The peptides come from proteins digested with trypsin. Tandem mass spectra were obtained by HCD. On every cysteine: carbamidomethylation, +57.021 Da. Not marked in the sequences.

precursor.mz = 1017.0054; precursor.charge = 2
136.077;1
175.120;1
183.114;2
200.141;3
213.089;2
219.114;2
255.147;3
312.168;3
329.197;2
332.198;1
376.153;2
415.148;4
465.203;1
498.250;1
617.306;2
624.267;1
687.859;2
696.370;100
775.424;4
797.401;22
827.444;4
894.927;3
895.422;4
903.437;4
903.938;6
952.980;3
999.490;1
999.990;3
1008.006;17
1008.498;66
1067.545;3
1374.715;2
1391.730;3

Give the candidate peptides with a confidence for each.
QVPDSDPARYEFLWGPR
Probability: 0.99

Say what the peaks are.
696.370 (y11^2) | 1008.498 (precursor-NH3^2) | 797.401 (y13^2) | 1008.006 (precursor-H2O^2) | 903.938 (y15^2 M+1) | 903.437 (y15^2) | 415.148 (PDSD internal) | 895.422 (y15-NH3^2 M+1) | 775.424 (y6) | 312.168 (y3-NH3) | 1067.545 (y8) | 200.141 (a2) | 255.147 (y2-NH3) | 894.927 (y15-NH3^2) | 952.980 (y16^2) | 1391.730 (y11) | 687.859 (y11-NH3^2) | 213.089 (PD internal) | 329.197 (y3) | 617.306 (PARYE internal) | 1374.715 (y11-NH3) | 136.077 (immonium Y) | 175.120 (y1) | 624.267 (b6-H2O) | 498.250 (y4-NH3)

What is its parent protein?
Melanoma-associated antigen 1 (MAGEA1, P43355), residues 253 to 269.

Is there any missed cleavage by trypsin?
The peptide has 1, after R9.